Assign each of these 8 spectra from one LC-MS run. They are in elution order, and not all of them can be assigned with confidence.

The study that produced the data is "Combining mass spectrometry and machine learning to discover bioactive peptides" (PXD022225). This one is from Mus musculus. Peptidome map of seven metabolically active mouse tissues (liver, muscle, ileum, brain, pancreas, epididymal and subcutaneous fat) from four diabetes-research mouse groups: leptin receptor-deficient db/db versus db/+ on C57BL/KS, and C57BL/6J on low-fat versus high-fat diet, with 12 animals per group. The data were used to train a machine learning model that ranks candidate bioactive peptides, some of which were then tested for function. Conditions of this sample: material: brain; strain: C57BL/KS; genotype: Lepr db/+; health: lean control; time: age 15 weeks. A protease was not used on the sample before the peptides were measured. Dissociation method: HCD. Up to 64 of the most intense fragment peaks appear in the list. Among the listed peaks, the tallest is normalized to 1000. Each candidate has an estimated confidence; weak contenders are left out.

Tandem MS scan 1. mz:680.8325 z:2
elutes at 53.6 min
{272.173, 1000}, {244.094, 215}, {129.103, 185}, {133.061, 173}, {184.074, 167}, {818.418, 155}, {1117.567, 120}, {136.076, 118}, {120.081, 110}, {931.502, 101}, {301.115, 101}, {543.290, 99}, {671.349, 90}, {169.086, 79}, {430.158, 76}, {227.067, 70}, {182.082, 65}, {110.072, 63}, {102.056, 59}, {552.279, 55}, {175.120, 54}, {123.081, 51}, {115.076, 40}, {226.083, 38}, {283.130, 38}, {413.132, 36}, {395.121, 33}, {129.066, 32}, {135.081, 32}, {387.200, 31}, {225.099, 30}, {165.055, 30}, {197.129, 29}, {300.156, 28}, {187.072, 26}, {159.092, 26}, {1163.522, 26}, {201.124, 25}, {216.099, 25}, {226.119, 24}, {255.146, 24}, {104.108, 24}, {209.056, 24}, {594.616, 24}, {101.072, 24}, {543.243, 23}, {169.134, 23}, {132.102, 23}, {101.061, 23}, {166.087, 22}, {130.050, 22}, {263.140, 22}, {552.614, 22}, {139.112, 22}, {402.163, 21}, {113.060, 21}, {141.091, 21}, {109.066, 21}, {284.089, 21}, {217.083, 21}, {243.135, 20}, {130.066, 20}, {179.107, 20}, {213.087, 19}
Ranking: {"DQGELFQGVDPR": "99%"}
Formula: C58H89N17O21 | Precursor mass error: +6.3 ppm | Intensity explained: 60% | Backbone bonds with an ion: 9 of 11 | Observed mass: 1359.650 Da
Fragment ions: 101.072 [immonium Q], 102.056 [immonium E], 120.081 [immonium F], 175.120 [y(1)], 187.072 [int. GE], 213.087 [int. DP], 216.099 [a(2)], 226.083 [b(2)-H2O], 227.067 [b(2)-NH3], 243.135 [int. EL], 244.094 [b(2)], 255.146 [y(2)-NH3], 272.173 [y(2)], 284.089 [b(3)-NH3], 300.156 [int. GEL], 301.115 [b(3)], 387.200 [y(3)], 402.163 [a(4)], 413.132 [b(4)-NH3], 430.158 [b(4)], 543.243 [b(5)], 543.290 [y(5)], 671.349 [y(6)], 818.418 [y(7)], 931.502 [y(8)], 1117.567 [y(10)]

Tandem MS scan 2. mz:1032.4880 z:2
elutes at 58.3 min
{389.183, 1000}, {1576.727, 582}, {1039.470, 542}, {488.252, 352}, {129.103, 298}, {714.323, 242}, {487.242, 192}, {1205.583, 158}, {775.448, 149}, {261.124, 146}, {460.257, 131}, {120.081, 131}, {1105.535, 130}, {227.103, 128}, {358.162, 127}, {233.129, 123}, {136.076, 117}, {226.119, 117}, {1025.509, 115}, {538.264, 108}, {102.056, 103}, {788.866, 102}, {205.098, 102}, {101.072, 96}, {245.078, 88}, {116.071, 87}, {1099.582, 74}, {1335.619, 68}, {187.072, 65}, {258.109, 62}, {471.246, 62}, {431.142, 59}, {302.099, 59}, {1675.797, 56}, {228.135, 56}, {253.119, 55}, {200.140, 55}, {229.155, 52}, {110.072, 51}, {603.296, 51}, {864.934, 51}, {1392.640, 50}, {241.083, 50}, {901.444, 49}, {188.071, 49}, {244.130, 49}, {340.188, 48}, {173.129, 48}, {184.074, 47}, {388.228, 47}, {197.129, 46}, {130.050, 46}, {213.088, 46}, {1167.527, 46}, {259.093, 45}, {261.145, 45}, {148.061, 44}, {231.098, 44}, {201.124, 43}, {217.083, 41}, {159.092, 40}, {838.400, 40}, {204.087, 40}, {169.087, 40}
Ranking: {"PYQVPSGPAGAPPMPGGPHSY": "90%"}
Formula: C94H134N24O27S | Precursor mass error: +2.1 ppm | Intensity explained: 58% | Backbone bonds with an ion: 8 of 20 | Observed mass: 2062.961 Da
Fragment ions: 101.072 [immonium Q], 110.072 [immonium H], 136.076 [immonium Y], 197.129 [int. VP], 200.140 [int. QV-CO], 226.119 [int. GPA], 228.135 [int. QV], 233.129 [a(2)], 261.124 [b(2)], 389.183 [b(3)], 460.257 [a(4)], 488.252 [b(4)], 714.323 [y(7)], 788.866 [y(17)^2], 838.400 [y(18)^2], 1025.509 [b(11)], 1039.470 [y(10)], 1105.535 [b(12)-NH3], 1167.527 [y(12)], 1335.619 [y(14)], 1392.640 [y(15)], 1576.727 [y(17)], 1675.797 [y(18)]

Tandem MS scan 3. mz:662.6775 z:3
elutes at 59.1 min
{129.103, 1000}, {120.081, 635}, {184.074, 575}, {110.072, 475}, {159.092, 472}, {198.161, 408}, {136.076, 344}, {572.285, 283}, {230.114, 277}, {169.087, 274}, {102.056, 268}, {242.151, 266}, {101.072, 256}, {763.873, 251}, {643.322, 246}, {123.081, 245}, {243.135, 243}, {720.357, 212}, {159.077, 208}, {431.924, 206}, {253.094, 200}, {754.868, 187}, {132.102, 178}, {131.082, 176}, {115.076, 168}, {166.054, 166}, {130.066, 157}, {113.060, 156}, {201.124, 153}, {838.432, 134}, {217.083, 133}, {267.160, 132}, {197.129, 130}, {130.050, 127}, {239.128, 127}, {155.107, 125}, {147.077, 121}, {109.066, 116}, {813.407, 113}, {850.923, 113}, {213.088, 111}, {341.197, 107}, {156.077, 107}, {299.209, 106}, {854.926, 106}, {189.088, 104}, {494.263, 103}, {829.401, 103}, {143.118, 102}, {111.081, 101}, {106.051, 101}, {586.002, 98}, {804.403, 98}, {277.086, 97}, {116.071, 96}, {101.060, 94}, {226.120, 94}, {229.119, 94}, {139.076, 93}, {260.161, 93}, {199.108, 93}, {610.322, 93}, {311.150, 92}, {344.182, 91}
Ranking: {"HDSASFAQVSRGPVSVTQL": "90%"}
Formula: C85H136N26O29 | Precursor mass error: +7.1 ppm | Intensity explained: 27% | Backbone bonds with an ion: 6 of 18 | Observed mass: 1985.011 Da
Fragment ions: 101.072 [immonium Q], 110.072 [immonium H], 120.081 [immonium F], 132.102 [y(1)], 242.151 [y(2)-H2O], 243.135 [y(2)-NH3], 253.094 [b(2)], 260.161 [y(2)], 344.182 [y(3)-NH3], 720.357 [b(14)^2], 754.868 [b(15)-H2O^2], 763.873 [b(15)^2], 804.403 [b(16)-H2O^2], 813.407 [b(16)^2], 854.926 [b(17)-H2O^2]

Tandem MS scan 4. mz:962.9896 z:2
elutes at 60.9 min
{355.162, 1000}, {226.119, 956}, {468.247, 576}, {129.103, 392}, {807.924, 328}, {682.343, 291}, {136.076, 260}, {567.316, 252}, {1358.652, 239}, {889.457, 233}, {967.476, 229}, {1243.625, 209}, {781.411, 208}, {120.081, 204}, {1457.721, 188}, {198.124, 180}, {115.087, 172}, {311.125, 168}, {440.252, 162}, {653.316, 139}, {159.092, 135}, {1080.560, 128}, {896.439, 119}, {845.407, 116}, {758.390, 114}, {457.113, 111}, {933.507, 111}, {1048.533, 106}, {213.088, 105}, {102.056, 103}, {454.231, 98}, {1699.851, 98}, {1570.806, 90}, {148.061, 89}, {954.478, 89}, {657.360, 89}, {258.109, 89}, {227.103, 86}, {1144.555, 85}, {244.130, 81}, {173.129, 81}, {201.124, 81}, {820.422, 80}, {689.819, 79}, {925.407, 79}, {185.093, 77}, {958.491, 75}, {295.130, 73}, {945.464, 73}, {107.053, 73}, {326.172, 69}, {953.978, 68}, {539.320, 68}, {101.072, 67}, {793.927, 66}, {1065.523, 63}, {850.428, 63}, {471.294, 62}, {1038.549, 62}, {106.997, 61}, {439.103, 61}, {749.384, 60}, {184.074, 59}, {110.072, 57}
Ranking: {"PQEIVDYIADKKDVYE": "99%"}
Formula: C87H133N19O30 | Precursor mass error: +9.4 ppm | Intensity explained: 72% | Backbone bonds with an ion: 13 of 15 | Observed mass: 1923.965 Da
Fragment ions: 101.072 [immonium Q], 102.056 [immonium E], 136.076 [immonium Y], 148.061 [y(1)], 198.124 [a(2)], 226.119 [b(2)], 244.130 [int. DK], 258.109 [int. QE], 311.125 [y(2)], 355.162 [b(3)], 440.252 [a(4)], 468.247 [b(4)], 471.294 [int. KKDV], 539.320 [a(5)], 567.316 [b(5)], 653.316 [y(5)], 682.343 [b(6)], 749.384 [b(13)-H2O^2], 758.390 [b(13)^2], 781.411 [y(6)], 807.924 [b(14)^2], 845.407 [b(7)], 850.428 [y(14)^2], 889.457 [b(15)^2], 896.439 [y(7)], 953.978 [parent-H2O^2], 954.478 [parent-NH3^2], 958.491 [b(8)], 967.476 [y(8)], 1080.560 [y(9)], 1144.555 [b(10)], 1243.625 [y(10)], 1358.652 [y(11)], 1457.721 [y(12)], 1570.806 [y(13)], 1699.851 [y(14)]

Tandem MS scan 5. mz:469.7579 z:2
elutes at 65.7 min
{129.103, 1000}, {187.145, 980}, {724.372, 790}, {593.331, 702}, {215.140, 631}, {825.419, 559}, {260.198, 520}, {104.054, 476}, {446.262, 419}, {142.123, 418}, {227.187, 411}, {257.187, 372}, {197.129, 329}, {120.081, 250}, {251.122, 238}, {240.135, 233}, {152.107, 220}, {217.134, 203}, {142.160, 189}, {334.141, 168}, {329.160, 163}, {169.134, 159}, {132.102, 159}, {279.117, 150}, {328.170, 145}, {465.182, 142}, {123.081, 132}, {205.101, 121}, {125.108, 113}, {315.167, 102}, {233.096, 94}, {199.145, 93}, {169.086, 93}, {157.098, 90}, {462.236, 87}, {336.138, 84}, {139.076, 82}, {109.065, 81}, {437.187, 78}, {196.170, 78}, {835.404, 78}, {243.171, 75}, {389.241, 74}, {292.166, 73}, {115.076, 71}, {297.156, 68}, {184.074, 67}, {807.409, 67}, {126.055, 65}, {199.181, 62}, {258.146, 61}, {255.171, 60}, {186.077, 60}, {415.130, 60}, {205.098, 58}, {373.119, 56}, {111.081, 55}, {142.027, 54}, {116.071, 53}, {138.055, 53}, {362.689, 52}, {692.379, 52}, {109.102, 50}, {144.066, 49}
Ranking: {"LTMFGEKL": "99%"}
Formula: C43H71N9O12S | Precursor mass error: +7.4 ppm | Intensity explained: 62% | Backbone bonds with an ion: 7 of 7 | Observed mass: 937.501 Da
Fragment ions: 104.054 [immonium M], 120.081 [immonium F], 132.102 [y(1)], 187.145 [a(2)], 197.129 [b(2)-H2O], 205.098 [int. FG], 205.101 [int. TM-CO], 215.140 [b(2)], 233.096 [int. TM], 240.135 [int. EK-H2O], 243.171 [y(2)-NH3], 251.122 [int. MF-CO], 258.146 [int. EK], 260.198 [y(2)], 279.117 [int. MF], 297.156 [int. GEK-H2O], 315.167 [int. GEK], 328.170 [b(3)-H2O], 334.141 [int. FGE], 336.138 [int. MFG], 362.689 [y(6)^2], 389.241 [y(3)], 437.187 [int. TMFG], 446.262 [y(4)], 462.236 [int. FGEK], 465.182 [int. MFGE], 593.331 [y(5)], 724.372 [y(6)], 807.409 [b(7)], 825.419 [y(7)]

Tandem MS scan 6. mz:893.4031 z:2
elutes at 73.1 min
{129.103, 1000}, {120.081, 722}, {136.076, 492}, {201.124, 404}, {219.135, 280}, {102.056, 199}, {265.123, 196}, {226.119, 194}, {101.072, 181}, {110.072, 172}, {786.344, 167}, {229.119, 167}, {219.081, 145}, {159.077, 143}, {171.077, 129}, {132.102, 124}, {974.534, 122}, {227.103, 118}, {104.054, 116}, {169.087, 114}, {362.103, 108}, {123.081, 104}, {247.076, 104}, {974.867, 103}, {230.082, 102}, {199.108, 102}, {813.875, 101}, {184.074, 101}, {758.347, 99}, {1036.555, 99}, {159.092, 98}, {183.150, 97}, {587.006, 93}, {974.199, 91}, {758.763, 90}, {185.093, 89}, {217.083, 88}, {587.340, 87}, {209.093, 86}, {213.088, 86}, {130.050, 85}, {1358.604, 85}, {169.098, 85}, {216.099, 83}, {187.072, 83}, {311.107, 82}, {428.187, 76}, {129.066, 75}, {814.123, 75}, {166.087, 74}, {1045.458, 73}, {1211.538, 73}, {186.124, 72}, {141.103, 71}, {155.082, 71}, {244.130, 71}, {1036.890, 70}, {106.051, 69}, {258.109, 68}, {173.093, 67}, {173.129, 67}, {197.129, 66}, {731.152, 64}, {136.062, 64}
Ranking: {"AGEYDHLPEQAFYM(ox)V": "90%"}
Formula: C81H112N18O26S | Precursor mass error: +11.2 ppm | Intensity explained: 35% | Backbone bonds with an ion: 6 of 14 | Observed mass: 1784.792 Da
Fragment ions: 101.072 [a(2)], 102.056 [immonium E], 104.054 [immonium M], 110.072 [immonium H], 120.081 [immonium F], 129.066 [b(2)], 136.076 [immonium Y], 201.124 [y(2)-CH4SO], 258.109 [b(3)], 265.123 [y(2)], 428.187 [y(3)], 758.347 [a(7)], 786.344 [b(7)], 1211.538 [b(11)], 1358.604 [b(12)]

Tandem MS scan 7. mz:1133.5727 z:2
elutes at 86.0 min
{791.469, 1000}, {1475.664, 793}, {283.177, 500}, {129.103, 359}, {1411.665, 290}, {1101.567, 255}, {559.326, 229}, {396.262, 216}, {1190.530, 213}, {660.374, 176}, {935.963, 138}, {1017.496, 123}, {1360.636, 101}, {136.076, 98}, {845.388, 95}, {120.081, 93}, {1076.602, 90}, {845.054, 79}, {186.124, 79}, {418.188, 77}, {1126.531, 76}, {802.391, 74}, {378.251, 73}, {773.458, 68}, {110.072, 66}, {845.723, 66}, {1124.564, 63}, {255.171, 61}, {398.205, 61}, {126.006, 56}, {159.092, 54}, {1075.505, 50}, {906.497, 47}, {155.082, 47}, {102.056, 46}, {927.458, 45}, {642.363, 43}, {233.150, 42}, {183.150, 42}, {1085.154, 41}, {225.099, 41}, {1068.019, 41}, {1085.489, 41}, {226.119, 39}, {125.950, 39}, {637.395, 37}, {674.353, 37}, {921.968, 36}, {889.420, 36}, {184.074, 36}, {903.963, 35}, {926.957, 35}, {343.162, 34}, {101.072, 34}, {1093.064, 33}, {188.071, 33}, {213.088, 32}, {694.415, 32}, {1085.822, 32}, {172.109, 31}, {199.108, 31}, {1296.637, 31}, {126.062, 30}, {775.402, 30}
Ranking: {"M(ox)NRPSSISWDGLDPGKLYTL": "99%"}
Formula: C100H156N26O32S | Precursor mass error: +9.2 ppm | Intensity explained: 75% | Backbone bonds with an ion: 12 of 19 | Observed mass: 2265.131 Da
Fragment ions: 136.076 [immonium Y], 155.082 [int. PG], 159.092 [immonium W], 186.124 [int. GK], 213.088 [int. DP], 233.150 [y(2)], 283.177 [int. PGK], 396.262 [int. PGKL], 398.205 [int. DPGK], 418.188 [b(3)], 559.326 [int. PGKLY], 637.395 [y(5)], 660.374 [int. PGKLYT], 694.415 [y(6)], 773.458 [y(7)-H2O], 791.469 [y(7)], 802.391 [b(7)], 889.420 [b(8)], 906.497 [y(8)], 926.957 [b(17)-H2O^2], 927.458 [b(17)-NH3^2], 935.963 [b(17)^2], 1017.496 [b(18)^2], 1068.019 [b(19)^2], 1075.505 [b(9)], 1076.602 [y(10)], 1101.567 [parent-CH4SO^2], 1124.564 [parent-H2O^2], 1126.531 [b(10)-CH4SO], 1190.530 [b(10)], 1296.637 [b(12)-CH4SO], 1360.636 [b(12)], 1411.665 [b(13)-CH4SO], 1475.664 [b(13)]

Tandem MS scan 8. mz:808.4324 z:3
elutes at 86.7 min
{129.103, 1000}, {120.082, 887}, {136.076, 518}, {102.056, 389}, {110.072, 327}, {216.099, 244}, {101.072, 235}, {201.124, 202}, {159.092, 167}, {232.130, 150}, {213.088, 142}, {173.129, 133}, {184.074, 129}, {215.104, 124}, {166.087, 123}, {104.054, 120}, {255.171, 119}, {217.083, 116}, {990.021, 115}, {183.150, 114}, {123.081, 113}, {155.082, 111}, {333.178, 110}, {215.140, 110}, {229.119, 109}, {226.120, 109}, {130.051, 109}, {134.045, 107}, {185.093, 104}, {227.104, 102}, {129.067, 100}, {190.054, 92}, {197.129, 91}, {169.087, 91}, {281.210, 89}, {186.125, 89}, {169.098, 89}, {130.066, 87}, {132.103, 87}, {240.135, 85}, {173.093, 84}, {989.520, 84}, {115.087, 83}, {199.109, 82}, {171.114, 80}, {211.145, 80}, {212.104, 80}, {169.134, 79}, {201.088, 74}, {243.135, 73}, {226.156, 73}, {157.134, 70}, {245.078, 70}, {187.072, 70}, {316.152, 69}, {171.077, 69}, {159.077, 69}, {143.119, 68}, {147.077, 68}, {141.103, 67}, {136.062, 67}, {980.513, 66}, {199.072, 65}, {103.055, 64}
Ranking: {"GNSGKVIGIDHIKELVDDSITNV": "60%"}
Observed mass: 2422.275 Da
Fragment ions: 102.056 [immonium E], 110.072 [immonium H], 215.104 [y(2)-NH3], 232.130 [y(2)], 316.152 [y(3)-NH3], 333.178 [y(3)], 980.513 [b(19)-H2O^2], 989.520 [b(19)^2], 990.021 [b(19)^2 isotope]